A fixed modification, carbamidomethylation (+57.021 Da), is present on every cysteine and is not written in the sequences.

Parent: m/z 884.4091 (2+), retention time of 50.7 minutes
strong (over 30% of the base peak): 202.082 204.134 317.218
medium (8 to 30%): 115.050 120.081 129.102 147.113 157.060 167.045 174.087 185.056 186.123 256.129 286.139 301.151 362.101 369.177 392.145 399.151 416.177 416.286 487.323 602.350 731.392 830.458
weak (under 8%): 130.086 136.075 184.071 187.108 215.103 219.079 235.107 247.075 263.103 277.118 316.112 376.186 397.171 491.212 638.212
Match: SNVDMDFEVEN[Deamidated]AVLGK, probability 99%
Mods: deamidation on N11 | Precursor mass error: +0.2 ppm | From protein: Coagulation factor XIII A chain (F13A1, P00488) | Protein positions: 517-532 | Organism: Homo sapiens | Order taken from the database: S1-N2, M5-E8
Marked peaks: 147.113 y1; 204.134 y2; 317.218 y3; 416.286 y4; 487.323 y5; 602.350 y6; 731.392 y7; 830.458 y8; 202.082 b2; 301.151 b3; 416.177 b4; 129.102 y1-H2O; 130.086 y1-NH3; 186.123 y2-H2O; 187.108 y2-NH3; 184.071 b2-H2O; 185.056 b2-NH3; 399.151 b4-NH3; 174.087 a2; 215.103 int(VD); 219.079 int(DM-CO); 235.107 int(DF-CO); 247.075 int(DM); 263.103 int(DF); 277.118 int(FE); 286.139 int(N[Deamidated]AV); 316.112 int(EN[Deamidated]A); 362.101 int(DMD); 376.186 int(FEV); 392.145 int(DFE); 491.212 int(DFEV); 120.081 F immonium

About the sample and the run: Organism of origin: Homo sapiens. Conditions of this sample: clinical group: histologically normal; time: adult; material: platelets; extract: basic reversed-phase peptide fractionation; method: basic reversed-phase fractionation, LTQ Orbitrap Velos; fraction: 20. Peptides were produced with trypsin as the protease. MS2 fragmentation method: HCD.